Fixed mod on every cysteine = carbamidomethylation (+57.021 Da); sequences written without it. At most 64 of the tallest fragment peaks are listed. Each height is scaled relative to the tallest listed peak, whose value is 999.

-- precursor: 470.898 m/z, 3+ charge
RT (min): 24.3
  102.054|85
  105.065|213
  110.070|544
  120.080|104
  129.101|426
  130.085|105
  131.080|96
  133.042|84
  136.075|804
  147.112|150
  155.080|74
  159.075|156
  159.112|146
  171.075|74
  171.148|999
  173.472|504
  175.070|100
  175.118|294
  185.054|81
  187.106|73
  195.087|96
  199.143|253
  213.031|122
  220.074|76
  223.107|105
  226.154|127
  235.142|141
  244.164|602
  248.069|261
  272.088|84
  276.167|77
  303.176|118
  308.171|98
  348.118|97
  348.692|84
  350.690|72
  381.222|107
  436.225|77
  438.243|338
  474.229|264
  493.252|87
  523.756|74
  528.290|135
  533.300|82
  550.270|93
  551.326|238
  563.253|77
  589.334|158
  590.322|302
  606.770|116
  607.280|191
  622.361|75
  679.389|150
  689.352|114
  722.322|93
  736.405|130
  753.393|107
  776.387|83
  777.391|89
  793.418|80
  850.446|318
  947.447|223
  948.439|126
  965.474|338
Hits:
#1 VVSCDGGGGALGHPK	near certain, 99%
Monoisotopic mass: 1409.6721 Da
Share of listed intensity explained: 52%
Bond coverage: 12 of 14
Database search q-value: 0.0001
Protein match: NADH dehydrogenase [ubiquinone] iron-sulfur protein 6, mitochondrial (H4Q32_005982, A0ABQ8LQS4)
Protein positions: 88-102
Neutral mass: 1409.672 Da
Order not shown by the fragments: none
Ion assignments:
  102.054|85 (none)
  105.065|213 (none)
  110.070|544 (Imm-H)
  120.080|104 (none)
  129.101|426 (y(1)-H2O)
  130.085|105 (y(1)-NH3)
  131.080|96 (none)
  133.042|84 (Imm-C(cam))
  136.075|804 (none)
  147.112|150 (y(1))
  155.080|74 (none)
  159.075|156 (none)
  159.112|146 (int. VS-CO)
  171.075|74 (none)
  171.148|999 (a(2))
  173.472|504 (none)
  175.070|100 (none)
  175.118|294 (none)
  185.054|81 (none)
  187.106|73 (int. VS)
  195.087|96 (int. GH)
  199.143|253 (b(2))
  213.031|122 (none)
  220.074|76 (int. SC-CO)
  223.107|105 (none)
  226.154|127 (y(2)-H2O)
  235.142|141 (none)
  244.164|602 (y(2))
  248.069|261 (int. SC)
  272.088|84 (none)
  276.167|77 (y(5)++)
  303.176|118 (none)
  308.171|98 (int. LGH)
  348.118|97 (none)
  348.692|84 (none)
  350.690|72 (none)
  381.222|107 (y(3))
  436.225|77 (none)
  438.243|338 (y(4))
  474.229|264 (none)
  493.252|87 (none)
  523.756|74 (none)
  528.290|135 (none)
  533.300|82 (none)
  550.270|93 (none)
  551.326|238 (y(5))
  563.253|77 (y(12)++)
  589.334|158 (none)
  590.322|302 (none)
  606.770|116 (y(13)++)
  607.280|191 (none)
  622.361|75 (y(6))
  679.389|150 (y(7))
  689.352|114 (none)
  722.322|93 (none)
  736.405|130 (y(8))
  753.393|107 (none)
  776.387|83 (none)
  777.391|89 (none)
  793.418|80 (none)
  850.446|318 (y(10))
  947.447|223 (none)
  948.439|126 (y(11)-NH3)
  965.474|338 (y(11))

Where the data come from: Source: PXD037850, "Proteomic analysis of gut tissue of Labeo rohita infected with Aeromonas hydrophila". Sampled organism(s): Labeo rohita. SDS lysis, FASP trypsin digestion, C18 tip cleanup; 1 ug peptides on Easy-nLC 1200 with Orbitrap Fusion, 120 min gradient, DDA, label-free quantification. The sample: material: intestine tissue; treatment: vehicle (PBS injection); time: 48 hours post infection. Protein digestion was performed with trypsin. Note that the data were acquired on Orbitrap Fusion with HCD fragmentation.